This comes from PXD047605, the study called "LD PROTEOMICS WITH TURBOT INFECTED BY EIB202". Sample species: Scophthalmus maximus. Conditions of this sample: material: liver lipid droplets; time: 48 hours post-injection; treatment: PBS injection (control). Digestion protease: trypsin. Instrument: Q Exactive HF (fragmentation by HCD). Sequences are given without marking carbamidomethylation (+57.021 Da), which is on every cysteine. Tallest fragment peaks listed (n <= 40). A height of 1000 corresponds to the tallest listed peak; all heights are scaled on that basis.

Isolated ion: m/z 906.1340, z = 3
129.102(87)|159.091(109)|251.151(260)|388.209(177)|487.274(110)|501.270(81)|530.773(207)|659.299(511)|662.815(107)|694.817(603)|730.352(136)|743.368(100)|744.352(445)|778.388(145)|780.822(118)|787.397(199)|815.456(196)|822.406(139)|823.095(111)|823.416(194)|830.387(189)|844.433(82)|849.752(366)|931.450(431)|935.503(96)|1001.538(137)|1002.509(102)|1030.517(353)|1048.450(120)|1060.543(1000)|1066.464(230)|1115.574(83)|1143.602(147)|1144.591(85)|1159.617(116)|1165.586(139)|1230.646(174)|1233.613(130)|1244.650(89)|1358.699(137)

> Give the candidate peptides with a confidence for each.
LHHVSGLAWIDENTLVTSSHDASVK
Conf.: very likely
Next best: none close

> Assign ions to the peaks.
129.102 (y1-H2O), 159.091 (immonium W), 251.151 (b2), 388.209 (b3), 487.274 (b4), 501.270 (b9^2), 743.368 (y7), 778.388 (b14-H2O^2), 787.397 (b14^2), 815.456 (b8), 830.387 (y8), 931.450 (y9), 1001.538 (b9), 1030.517 (y10), 1115.574 (y21^2), 1143.602 (y11), 1233.613 (y23^2), 1244.650 (y12), 1358.699 (b12)